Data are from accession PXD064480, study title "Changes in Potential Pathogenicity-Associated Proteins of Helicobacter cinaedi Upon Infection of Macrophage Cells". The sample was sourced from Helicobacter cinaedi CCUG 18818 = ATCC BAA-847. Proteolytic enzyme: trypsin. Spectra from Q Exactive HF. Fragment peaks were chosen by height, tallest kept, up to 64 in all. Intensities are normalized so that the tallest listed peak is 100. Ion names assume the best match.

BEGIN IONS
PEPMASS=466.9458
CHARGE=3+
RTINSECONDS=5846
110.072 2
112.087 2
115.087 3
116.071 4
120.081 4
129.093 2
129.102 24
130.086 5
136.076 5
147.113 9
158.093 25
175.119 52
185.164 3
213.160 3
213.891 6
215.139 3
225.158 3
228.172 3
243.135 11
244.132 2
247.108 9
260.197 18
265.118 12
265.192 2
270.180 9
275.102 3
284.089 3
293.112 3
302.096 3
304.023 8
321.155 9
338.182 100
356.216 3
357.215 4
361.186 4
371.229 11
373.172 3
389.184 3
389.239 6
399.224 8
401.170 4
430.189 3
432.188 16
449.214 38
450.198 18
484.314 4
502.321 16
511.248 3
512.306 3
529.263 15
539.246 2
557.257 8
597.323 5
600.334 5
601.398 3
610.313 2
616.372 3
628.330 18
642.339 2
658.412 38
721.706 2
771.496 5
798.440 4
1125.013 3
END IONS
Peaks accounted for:
- y1, 147.11
- y2, 260.20
- y3, 389.24
- y4, 502.32
- y5, 601.40
- y6, 658.41
- y7, 771.50
- b2, 228.17
- b3, 357.22
- b5, 529.26
- b6, 628.33
- b8, 798.44
- y1-H2O, 129.10
- y1-NH3, 130.09
- y3-H2O, 371.23
- y4-H2O, 484.31
- b5-H2O, 511.25
- b6-H2O, 610.31
- a6, 600.33
- int. VLG, 270.18
- int. EGD-H2O, 284.09
- int. EGD, 302.10
- int. LEL, 356.22
- int. GVLE, 399.22
- int. EGDV, 401.17
Candidates:
  VKEGDVLGVLELK - 99%
Modifications: none; Formula: C63H111N15O20; Monoisotopic mass: 1397.8130 Da; Explained intensity: 36%; Source protein: Methyl-accepting chemotaxis protein signaling domain protein (HCBAA847_1831, A0AAI8MP18); Protein's organism: Helicobacter cinaedi; Measured neutral mass: 1397.816 Da; Order not fixed by the main ion series: V1-K2, G4-D5